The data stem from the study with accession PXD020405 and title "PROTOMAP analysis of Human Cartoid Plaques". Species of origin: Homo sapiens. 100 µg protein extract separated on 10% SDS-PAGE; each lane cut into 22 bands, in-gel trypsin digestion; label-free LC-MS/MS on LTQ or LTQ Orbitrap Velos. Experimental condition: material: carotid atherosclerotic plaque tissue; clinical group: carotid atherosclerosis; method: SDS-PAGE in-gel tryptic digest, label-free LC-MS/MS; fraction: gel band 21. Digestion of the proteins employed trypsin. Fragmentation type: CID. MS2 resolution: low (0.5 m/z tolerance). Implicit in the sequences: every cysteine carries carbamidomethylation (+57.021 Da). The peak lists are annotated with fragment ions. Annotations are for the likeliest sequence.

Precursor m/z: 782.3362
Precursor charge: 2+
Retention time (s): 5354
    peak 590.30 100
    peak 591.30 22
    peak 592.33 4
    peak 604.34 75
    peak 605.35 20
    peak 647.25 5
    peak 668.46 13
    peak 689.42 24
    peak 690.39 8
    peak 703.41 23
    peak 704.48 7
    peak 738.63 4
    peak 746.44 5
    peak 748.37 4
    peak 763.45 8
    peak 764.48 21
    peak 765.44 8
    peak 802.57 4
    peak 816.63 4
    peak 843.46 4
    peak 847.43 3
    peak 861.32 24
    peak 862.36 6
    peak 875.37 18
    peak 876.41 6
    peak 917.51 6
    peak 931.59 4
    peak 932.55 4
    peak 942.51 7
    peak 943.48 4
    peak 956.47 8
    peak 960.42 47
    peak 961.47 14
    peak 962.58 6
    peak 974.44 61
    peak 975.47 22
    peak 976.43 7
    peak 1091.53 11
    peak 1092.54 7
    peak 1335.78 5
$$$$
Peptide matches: no reliable match
Precursor neutral mass: 1562.658 Da